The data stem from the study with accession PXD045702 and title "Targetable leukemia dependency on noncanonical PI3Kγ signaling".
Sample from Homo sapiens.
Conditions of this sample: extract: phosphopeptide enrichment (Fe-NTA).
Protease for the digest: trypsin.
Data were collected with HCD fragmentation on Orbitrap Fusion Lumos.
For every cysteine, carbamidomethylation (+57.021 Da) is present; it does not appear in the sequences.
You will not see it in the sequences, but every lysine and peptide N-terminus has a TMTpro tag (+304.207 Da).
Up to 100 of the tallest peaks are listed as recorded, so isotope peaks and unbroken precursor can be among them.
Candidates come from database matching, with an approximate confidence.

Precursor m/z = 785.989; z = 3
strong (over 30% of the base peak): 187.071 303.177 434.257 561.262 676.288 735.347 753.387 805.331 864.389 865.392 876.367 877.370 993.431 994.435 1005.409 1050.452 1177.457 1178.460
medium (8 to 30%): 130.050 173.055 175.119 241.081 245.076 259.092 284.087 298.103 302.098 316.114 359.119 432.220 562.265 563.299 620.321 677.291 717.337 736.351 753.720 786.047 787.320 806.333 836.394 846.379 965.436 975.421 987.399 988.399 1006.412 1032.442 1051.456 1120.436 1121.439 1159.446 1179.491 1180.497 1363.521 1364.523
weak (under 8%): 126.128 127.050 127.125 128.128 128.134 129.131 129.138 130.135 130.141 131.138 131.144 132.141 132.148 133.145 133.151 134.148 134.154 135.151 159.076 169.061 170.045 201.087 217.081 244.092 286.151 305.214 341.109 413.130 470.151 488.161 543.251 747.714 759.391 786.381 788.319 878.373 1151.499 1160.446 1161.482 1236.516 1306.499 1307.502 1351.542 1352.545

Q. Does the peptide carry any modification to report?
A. The answer is no.

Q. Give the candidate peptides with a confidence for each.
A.
* EEGDEEGEGDEAEDEEQR [99%]

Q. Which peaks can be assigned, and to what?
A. 126.128 (reporter), 127.125 (reporter), 128.128 (reporter), 128.134 (reporter), 129.131 (reporter), 129.138 (reporter), 130.135 (reporter), 130.141 (reporter), 131.138 (reporter), 131.144 (reporter), 132.141 (reporter), 132.148 (reporter), 133.145 (reporter), 133.151 (reporter), 134.148 (reporter), 134.154 (reporter), 135.151 (reporter), 159.076 (int EG-CO), 169.061 (int EG-H2O), 173.055 (int GD), 175.119 (y(1)), 187.071 (int EG), 201.087 (int EA), 217.081 (int DE-CO), 241.081 (int EE-H2O), 244.092 (int GEG), 245.076 (int DE), 259.092 (int EE), 284.087 (int EGD-H2O), 286.151 (y(2)-NH3), 298.103 (int EEG-H2O), 302.098 (int EGD), 303.177 (y(2)), 305.214 (cleaved tag), 316.114 (int EEG), 359.119 (int GEGD), 432.220 (y(3)), 434.257 (b(1)), 543.251 (y(4)-H2O), 561.262 (y(4)), 562.265 (y(4) isotope), 563.299 (b(2)), 620.321 (b(3)), 676.288 (y(5)), 677.291 (y(5) isotope), 717.337 (b(4)-H2O), 735.347 (b(4)), 736.351 (b(4) isotope), 805.331 (y(6)), 806.333 (y(6) isotope), 836.394 (a(5)), 846.379 (b(5)-H2O), 864.389 (b(5)), 865.392 (b(5) isotope), 876.367 (y(7)), 877.370 (y(7) isotope), 878.373 (y(7) 2nd isotope), 965.436 (a(6)), 975.421 (b(6)-H2O), 987.399 (y(8)-H2O), 988.399 (y(8)-H2O isotope), 993.431 (b(6)), 994.435 (b(6) isotope), 1005.409 (y(8)), 1006.412 (y(8) isotope), 1032.442 (b(7)-H2O), 1050.452 (b(7)), 1051.456 (b(7) isotope), 1120.436 (y(9)), 1121.439 (y(9) isotope), 1151.499 (a(8)), 1159.446 (y(10)-H2O), 1160.446 (y(10)-H2O isotope), 1161.482 (b(8)-H2O), 1177.457 (y(10)), 1178.460 (y(10) isotope), 1179.491 (b(8)), 1180.497 (b(8) isotope), 1236.516 (b(9)), 1306.499 (y(11)), 1307.502 (y(11) isotope), 1351.542 (b(10)), 1352.545 (b(10) isotope), 1363.521 (y(12)), 1364.523 (y(12) isotope)

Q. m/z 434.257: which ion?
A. m/z 434.257 corresponds to b(1), i.e. the first residue (E), charge 1+.

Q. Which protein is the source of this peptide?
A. Transcription elongation factor SPT6 (SUPT6H, Q7KZ85), residues 494 to 511.

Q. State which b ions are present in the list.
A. b1, b2, b3, b4, b5, b6, b7, b8, b9 and b10.

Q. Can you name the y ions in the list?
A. y1, y2, y3, y4, y5, y6, y7, y8, y9, y10, y11 and y12.